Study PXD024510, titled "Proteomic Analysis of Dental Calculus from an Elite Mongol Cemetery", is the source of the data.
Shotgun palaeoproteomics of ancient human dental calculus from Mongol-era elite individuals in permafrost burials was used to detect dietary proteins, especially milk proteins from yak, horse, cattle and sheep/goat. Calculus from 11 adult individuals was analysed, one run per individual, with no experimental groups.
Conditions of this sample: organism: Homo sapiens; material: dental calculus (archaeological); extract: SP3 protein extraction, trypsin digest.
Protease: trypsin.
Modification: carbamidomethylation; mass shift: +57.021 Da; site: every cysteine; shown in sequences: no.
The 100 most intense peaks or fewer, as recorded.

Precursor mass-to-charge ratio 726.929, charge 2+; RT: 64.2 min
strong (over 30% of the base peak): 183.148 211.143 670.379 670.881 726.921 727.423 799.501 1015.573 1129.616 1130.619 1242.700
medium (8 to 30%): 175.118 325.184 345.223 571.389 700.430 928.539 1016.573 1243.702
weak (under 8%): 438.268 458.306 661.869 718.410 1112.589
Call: LPLNSEVEILGIR (confidence 50%); or LPINSEVEILGIR (confidence 50%)
Observed mass: 1451.843 Da
Assigned peaks for the leading candidate:
| m/z | ion |
|---|---|
| 175.118 | y1 |
| 183.148 | a2 |
| 211.143 | b2 |
| 325.184 | int(PLN) |
| 345.223 | y3 |
| 438.268 | b4 |
| 458.306 | y4 |
| 571.389 | y5 |
| 661.869 | y12-NH3^2 |
| 670.379 | y12^2 |
| 670.881 | y12^2 isotope |
| 700.430 | y6 |
| 718.410 | precursor-NH3^2 |
| 726.921 | precursor^2 |
| 727.423 | precursor^2 isotope |
| 799.501 | y7 |
| 928.539 | y8 |
| 1015.573 | y9 |
| 1016.573 | y9 isotope |
| 1112.589 | y10-NH3 |
| 1129.616 | y10 |
| 1130.619 | y10 isotope |
| 1242.700 | y11 |
| 1243.702 | y11 isotope |